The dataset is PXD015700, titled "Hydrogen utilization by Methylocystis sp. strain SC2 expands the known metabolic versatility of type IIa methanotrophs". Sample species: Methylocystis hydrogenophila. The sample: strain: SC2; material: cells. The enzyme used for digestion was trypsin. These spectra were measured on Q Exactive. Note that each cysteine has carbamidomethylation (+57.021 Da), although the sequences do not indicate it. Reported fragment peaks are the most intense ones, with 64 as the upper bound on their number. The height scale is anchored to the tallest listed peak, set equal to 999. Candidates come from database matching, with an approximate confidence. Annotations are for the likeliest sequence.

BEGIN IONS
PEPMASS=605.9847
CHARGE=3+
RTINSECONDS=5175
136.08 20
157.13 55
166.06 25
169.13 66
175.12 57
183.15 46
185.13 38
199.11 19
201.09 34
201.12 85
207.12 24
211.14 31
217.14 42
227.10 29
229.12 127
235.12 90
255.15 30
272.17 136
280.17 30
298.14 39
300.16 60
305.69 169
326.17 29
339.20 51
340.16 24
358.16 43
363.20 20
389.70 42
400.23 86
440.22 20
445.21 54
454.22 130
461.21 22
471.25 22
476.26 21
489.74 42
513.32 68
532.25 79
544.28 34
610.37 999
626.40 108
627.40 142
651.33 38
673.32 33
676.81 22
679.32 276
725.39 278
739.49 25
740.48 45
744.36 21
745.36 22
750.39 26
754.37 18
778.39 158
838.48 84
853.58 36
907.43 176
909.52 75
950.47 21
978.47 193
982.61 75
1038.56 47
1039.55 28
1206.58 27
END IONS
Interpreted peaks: y1 at 175.12, y2 at 272.17, y3 at 400.23, y4 at 513.32, y5 at 610.37, y5^2+ at 305.69, y6 at 725.39, y6^2+ at 363.20, y7 at 838.48, y8 at 909.52, y9 at 1038.56, b2 at 235.12, b4 at 461.21, b5 at 532.25, b6 at 679.32, b6^2+ at 340.16, b7 at 778.39, b7^2+ at 389.70, b8 at 907.43, b8^2+ at 454.22, b9 at 978.47, b9^2+ at 489.74, b11 at 1206.58, y2-NH3 at 255.15, a2 at 207.12, a6 at 651.33, a7 at 750.39, a9 at 950.47, internal AL-CO at 157.13, internal PL-CO at 183.15, internal AL at 185.13, internal PE-CO at 199.11, internal EA at 201.09, internal VE-CO at 201.12, internal PL at 211.14, internal PE at 227.10, internal VE at 229.12, internal PEA at 298.14, internal VEA at 300.16, internal LDP at 326.17, internal PLQ at 339.20, internal PEAF at 445.21, internal PEAFV at 544.28, internal PEAFVE at 673.32
Candidate: PHPEAFVEALDPLQPR
How sure: 99%
Mods: none | Theoretical neutral mass: 1814.9315 Da | Share of listed intensity explained: 83% | Cleavages seen: 13 of 15 | Precursor neutral mass: 1814.932 Da | Stretches of unproven order: P1-H2, P3-E4